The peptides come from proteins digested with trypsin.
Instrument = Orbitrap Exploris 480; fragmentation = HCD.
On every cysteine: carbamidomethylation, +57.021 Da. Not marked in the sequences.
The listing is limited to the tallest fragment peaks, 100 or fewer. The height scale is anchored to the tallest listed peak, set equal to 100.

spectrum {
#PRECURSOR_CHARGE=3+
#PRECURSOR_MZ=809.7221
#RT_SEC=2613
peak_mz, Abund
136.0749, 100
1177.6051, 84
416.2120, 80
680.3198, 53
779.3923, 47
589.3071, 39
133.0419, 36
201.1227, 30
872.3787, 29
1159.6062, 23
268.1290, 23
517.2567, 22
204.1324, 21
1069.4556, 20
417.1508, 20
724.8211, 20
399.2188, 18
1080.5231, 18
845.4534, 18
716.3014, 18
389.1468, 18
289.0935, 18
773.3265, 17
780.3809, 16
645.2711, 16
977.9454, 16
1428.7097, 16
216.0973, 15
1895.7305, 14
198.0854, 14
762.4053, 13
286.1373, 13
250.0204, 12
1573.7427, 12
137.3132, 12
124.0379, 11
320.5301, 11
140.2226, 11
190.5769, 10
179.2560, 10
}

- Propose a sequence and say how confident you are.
  DLCQQAGVQSYPTSIVYTPDGK, 99%

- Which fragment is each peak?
  y2 at 204.1324, y4 at 416.2120, y5 at 517.2567, y6 at 680.3198, y7 at 779.3923, y11 at 1177.6051, y11^2 at 589.3071, b3 at 389.1468, b5 at 645.2711, b6 at 716.3014, b7 at 773.3265, b8 at 872.3787, y11-H2O at 1159.6062, b10-H2O at 1069.4556, a2 at 201.1227, int QS-H2O at 198.0854, int QS at 216.0973, int PTS-H2O at 268.1290, int PTS at 286.1373, int CQ at 289.0935, int PTSI at 399.2188, int CQQ at 417.1508, imm(C(cam)) at 133.0419, imm(Y) at 136.0749